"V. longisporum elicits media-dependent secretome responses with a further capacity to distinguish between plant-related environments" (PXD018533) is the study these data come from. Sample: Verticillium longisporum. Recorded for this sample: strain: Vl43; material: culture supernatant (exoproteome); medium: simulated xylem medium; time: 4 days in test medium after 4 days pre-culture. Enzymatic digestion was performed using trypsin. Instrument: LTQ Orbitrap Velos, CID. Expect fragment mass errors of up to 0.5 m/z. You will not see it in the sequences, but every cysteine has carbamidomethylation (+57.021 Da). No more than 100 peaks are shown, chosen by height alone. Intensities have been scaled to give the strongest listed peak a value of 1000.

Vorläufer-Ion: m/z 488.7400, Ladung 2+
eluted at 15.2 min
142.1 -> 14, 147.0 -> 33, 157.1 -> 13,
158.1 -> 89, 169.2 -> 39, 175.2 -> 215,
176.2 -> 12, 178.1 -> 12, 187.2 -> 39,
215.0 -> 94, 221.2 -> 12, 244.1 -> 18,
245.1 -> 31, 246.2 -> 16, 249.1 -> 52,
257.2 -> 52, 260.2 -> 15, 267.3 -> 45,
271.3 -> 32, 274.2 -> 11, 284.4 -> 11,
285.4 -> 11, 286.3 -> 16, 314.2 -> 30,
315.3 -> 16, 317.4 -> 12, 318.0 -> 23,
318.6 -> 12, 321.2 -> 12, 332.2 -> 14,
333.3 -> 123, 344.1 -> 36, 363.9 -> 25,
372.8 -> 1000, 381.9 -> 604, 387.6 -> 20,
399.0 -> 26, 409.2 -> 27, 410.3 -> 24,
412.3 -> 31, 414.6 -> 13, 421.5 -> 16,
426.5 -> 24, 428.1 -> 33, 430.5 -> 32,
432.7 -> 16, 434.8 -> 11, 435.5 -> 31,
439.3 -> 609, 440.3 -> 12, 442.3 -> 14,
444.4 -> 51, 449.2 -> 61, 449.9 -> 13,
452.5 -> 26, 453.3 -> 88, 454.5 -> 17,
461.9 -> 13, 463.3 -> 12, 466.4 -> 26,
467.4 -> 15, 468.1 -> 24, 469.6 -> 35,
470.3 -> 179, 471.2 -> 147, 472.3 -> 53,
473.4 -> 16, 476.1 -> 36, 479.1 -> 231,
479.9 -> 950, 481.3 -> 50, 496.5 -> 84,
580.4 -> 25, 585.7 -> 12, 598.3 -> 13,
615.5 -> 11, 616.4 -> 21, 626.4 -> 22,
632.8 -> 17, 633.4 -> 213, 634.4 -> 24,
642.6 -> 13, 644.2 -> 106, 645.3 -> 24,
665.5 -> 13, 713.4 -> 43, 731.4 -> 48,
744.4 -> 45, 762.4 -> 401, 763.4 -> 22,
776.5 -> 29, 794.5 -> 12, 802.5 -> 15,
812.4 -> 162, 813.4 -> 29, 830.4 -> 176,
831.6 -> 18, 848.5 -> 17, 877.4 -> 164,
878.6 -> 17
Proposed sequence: VDEHYSVK
Reliability: 99%
Modifications: none
Calculated monoisotopic mass: 975.4662 Da
Precursor error: -0.7 ppm
Share of listed intensity explained: 69%
Cleavages seen: 7 of 7
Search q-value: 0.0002
Precursor neutral mass: 975.465 Da
Marked peaks: 147.0 y1 | 187.2 a2 | 215.0 b2 | 333.3 y3 | 372.8 y6-H2O++ | 381.9 y6++ | 439.3 y7++ | 453.3 a4 | 479.9 p-H2O++ | 481.3 b4 | 496.5 y4 | 626.4 b5-H2O | 633.4 y5 | 634.4 y5 isotope | 644.2 b5 | 645.3 b5 isotope | 713.4 b6-H2O | 731.4 b6 | 744.4 y6-H2O | 762.4 y6 | 763.4 y6 isotope | 812.4 b7-H2O | 813.4 b7-H2O isotope | 830.4 b7 | 831.6 b7 isotope | 877.4 y7 | 878.6 y7 isotope